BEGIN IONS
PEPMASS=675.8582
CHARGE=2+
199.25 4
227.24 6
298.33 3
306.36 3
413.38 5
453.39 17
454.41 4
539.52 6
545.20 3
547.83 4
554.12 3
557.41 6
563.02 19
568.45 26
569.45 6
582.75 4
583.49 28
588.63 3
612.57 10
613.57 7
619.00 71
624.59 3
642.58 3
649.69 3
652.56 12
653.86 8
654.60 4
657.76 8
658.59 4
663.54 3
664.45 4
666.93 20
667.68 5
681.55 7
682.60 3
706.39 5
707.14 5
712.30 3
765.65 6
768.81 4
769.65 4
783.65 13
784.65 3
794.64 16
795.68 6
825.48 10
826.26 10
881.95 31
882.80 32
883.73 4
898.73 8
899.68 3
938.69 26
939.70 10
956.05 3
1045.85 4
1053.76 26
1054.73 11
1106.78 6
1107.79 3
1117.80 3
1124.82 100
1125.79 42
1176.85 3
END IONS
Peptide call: LIADGSLLDFMR
Estimated confidence: very strong, 99%
Other possibilities: none close
Modified residues: none
Molecular formula: C60H99N15O18S
Calculated monoisotopic mass: 1349.7013 Da
Precursor error: +0.4 ppm
Backbone bonds with an ion: 9 of 11
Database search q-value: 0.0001
Precursor neutral mass: 1349.702 Da
Marked peaks:
ion	m/z
y10	1124.82
y10 M+1	1125.79
y9	1053.76
y4	568.45
y8	938.69
p-H2O^2	666.93
y10^2	563.02
y3	453.39
y6	794.64
b8	783.65
b7-H2O	652.56
y9 M+1	1054.73
y8 M+1	939.70
b9	898.73
y5	681.55
y6 M+1	795.68
y10-H2O	1106.78
b2	227.24
b6	557.41
y4 M+1	569.45
b8-H2O	765.65
b6-H2O	539.52
b4	413.38
y3 M+1	454.41
b10	1045.85
y5-NH3	664.45
b8 M+1	784.65
a7	642.58
b11	1176.85
y5-H2O	663.54
b3	298.33
y5 M+1	682.60
y2	306.36
b9 M+1	899.68

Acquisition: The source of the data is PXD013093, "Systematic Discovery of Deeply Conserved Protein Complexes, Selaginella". The biological material was derived from Selaginella moellendorffii. The proteins were cleaved with trypsin. MS used: Orbitrap Fusion Lumos. Fragment m/z values are accurate only to about 0.5.